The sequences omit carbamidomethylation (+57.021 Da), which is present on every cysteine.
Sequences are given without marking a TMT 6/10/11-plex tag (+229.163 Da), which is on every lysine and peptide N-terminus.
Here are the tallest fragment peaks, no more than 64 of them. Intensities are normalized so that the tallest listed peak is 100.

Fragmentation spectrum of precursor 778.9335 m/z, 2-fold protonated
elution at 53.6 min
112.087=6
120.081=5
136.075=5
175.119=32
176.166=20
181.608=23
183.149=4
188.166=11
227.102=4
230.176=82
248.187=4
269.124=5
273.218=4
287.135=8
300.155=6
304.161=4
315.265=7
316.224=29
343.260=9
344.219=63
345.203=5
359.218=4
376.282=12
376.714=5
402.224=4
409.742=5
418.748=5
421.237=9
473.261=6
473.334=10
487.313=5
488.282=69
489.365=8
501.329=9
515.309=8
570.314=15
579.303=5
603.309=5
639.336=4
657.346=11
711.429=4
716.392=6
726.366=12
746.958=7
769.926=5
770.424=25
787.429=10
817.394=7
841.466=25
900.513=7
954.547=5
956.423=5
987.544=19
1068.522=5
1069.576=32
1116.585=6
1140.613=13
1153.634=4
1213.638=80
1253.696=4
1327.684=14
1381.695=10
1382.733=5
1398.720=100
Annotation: 175.119 is y1 +R; 304.161 is y2 +E; 488.282 is y4 +AI; 603.309 is y5 +D; 716.392 is y6 +L; 787.429 is y7 +A; 900.513 is y8 +L; 987.544 is y9 +S; 1116.585 is y10 +E; 1213.638 is y11 +P; 570.314 is b3 +NPE; 657.346 is b4 +S; 770.424 is b5 +L; 841.466 is b6 +A; 954.547 is b7 +L; 1069.576 is b8 +D; 1140.613 is b9 +A; 1253.696 is b10 +I; 1382.733 is b11 +E; 287.135 is y2-NH3; 639.336 is b4-H2O; 769.926 is precursor-H2O^2+; 227.102 is int(PE); 300.155 is int(ALD); 112.087 is imm(R-NH3)
Best match: NPESLALDAIER
Match confidence: 0.99
Modifications: only the fixed ones
Molecular formula: C64[13C]4H114N17[15N]O23
Precursor mass error: +7.4 ppm
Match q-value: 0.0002
Organism: Escherichia coli

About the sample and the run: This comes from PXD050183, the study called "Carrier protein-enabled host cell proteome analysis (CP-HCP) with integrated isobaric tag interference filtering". This sample is of Escherichia coli origin. Sample details: strain: DH5-alpha; material: cell lysate digest; medium: LB broth. Digestion protease: trypsin. Spectra from Orbitrap Fusion, fragmentation method HCD.